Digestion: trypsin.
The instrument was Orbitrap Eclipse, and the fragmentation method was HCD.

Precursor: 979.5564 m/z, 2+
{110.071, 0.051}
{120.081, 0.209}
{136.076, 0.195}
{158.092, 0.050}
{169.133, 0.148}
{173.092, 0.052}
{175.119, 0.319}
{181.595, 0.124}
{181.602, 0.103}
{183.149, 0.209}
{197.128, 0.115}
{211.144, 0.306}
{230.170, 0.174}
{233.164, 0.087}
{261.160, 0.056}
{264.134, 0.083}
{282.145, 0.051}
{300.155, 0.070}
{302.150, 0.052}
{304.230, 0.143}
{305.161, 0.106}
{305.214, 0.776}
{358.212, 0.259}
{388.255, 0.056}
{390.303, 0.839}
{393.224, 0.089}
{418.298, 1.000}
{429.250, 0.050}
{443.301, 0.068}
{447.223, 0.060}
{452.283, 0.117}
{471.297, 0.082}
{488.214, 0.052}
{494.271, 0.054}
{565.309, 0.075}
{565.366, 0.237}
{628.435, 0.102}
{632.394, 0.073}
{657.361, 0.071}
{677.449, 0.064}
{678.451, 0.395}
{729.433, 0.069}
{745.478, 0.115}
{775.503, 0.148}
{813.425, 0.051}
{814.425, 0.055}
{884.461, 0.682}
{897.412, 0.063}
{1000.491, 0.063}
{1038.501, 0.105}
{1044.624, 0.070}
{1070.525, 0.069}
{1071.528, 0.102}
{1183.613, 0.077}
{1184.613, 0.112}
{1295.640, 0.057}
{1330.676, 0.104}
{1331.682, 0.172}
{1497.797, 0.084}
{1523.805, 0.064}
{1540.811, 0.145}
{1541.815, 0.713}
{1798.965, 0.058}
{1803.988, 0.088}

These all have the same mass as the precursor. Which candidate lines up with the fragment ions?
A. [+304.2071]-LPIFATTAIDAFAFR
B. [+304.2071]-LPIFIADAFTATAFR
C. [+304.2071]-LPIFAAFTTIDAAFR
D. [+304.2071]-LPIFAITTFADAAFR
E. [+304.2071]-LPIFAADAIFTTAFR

B, that is, [+304.2071]-LPIFIADAFTATAFR. Tally of matched b and y ions: 8 for A, 13 for B, 8 for C, 8 for D and 9 for E.

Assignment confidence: confident, 99%
Fragment assignments:
120.081 → imm F
158.092 → y1-17
175.119 → y1
300.155 → int. IAD
305.161 → y2-17
305.214 → tag ion
358.212 → int. PIF
390.303 → a1
393.224 → y3
418.298 → b1
447.223 → int. FIAD
471.297 → int. PIFI
494.271 → y4
565.309 → y5
628.435 → b3
657.361 → int. PIFIAD
775.503 → b4
813.425 → y7
884.461 → y8
1070.525 → y10
1183.613 → y11
1184.613 → y11 isotope
1330.676 → y12
1540.811 → y14